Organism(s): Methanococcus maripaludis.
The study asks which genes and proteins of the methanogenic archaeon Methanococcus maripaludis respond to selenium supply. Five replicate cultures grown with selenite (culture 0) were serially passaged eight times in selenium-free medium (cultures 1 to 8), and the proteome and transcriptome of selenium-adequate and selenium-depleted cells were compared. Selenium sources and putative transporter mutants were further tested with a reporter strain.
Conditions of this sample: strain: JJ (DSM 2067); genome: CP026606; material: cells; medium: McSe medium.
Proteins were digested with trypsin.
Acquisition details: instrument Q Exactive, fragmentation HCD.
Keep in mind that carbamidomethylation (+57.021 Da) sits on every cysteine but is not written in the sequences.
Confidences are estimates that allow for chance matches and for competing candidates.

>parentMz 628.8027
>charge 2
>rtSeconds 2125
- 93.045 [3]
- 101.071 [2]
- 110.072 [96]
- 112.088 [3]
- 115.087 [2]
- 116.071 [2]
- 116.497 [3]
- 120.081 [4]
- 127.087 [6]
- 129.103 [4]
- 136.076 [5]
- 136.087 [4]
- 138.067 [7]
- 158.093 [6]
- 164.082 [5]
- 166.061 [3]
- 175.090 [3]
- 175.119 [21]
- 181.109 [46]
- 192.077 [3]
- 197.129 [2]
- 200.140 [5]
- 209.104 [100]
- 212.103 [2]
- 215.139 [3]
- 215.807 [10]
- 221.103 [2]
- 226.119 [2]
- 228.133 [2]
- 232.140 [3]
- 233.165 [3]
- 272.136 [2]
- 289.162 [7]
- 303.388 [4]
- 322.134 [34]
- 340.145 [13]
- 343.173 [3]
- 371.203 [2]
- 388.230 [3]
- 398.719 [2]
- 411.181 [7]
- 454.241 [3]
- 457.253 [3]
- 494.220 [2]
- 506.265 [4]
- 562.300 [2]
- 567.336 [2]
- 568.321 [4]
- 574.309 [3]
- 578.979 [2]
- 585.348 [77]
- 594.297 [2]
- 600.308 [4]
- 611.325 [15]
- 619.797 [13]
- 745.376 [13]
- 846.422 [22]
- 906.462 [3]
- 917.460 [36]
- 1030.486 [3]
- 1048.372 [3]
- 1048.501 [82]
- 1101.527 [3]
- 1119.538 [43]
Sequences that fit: {"HAMATGNWVGGR": "99%"}
PTMs: none | Formula: C53H81N19O15S | Precursor error: +2.2 ppm | Bonds covered: 10 of 11 | Measured neutral mass: 1255.591 Da | Residues whose order the peaks leave open: G6-N7
Fragment annotation:
imm H	110.072
imm R-NH3	112.088
y1-NH3	158.093
y1	175.119
a2	181.109
b2	209.104
y2	232.140
y3-NH3	272.136
y3	289.162
b3-H2O	322.134
b3	340.145
y4-NH3	371.203
y4	388.230
b4	411.181
b5-H2O	494.220
y5	574.309
parent-H2O++	619.797
y7	745.376
y8	846.422
y9	917.460
y10-H2O	1030.486
y10	1048.501
y11-H2O	1101.527
y11	1119.538